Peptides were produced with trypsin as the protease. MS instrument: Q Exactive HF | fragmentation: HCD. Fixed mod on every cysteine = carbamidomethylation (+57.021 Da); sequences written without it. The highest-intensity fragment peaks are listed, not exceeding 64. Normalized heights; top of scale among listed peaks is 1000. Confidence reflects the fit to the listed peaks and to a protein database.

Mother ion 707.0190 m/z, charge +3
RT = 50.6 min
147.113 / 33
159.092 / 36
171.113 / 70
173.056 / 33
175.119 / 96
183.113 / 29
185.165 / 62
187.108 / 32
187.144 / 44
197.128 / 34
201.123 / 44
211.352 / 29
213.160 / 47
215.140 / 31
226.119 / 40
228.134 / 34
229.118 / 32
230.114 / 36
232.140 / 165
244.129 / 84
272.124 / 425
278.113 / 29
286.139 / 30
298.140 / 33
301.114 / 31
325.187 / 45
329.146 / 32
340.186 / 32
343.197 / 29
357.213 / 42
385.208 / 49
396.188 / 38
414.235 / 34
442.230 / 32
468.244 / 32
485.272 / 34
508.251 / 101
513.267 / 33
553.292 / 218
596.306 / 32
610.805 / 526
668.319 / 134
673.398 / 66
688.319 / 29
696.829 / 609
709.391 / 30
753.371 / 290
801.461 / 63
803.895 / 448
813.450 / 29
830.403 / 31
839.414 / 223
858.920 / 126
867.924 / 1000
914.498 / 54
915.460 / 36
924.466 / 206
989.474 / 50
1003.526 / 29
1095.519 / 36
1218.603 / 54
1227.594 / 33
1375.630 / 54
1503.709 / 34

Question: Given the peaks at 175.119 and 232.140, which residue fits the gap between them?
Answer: The residue matching the gap of 57.021 is glycine (G), residue mass 57.021.

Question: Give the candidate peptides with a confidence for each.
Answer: GDVLGATLGN(+0.98)DVNLRDFEGR
Reliability: 99%

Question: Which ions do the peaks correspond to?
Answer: internal LG (171.113) | b2 (173.056) | y1 (175.119) | internal VL-CO (185.165) | internal TL-CO (187.144) | internal TL-H2O (197.128) | internal VL (213.160) | internal TL (215.140) | internal NL (228.134) | internal GAT (230.114) | y2 (232.140) | a3 (244.129) | b3 (272.124) | internal LGN(+0.98) (286.139) | internal DVN (329.146) | internal LGAT (343.197) | a4 (357.213) | b4 (385.208) | a5 (414.235) | b5 (442.230) | a6 (485.272) | y4 (508.251) | b6 (513.267) | y9++ (553.292) | b7-H2O (596.306) | y10++ (610.805) | y11++ (668.319) | y12-NH3++ (688.319) | y12++ (696.829) | b8-H2O (709.391) | y13++ (753.371) | y14++ (803.895) | y15-H2O++ (830.403) | y15++ (839.414) | y16-H2O++ (858.920) | y16++ (867.924) | y17-H2O++ (915.460) | y17++ (924.466) | y8-NH3 (989.474) | b13 (1227.594) | y12-NH3 (1375.630)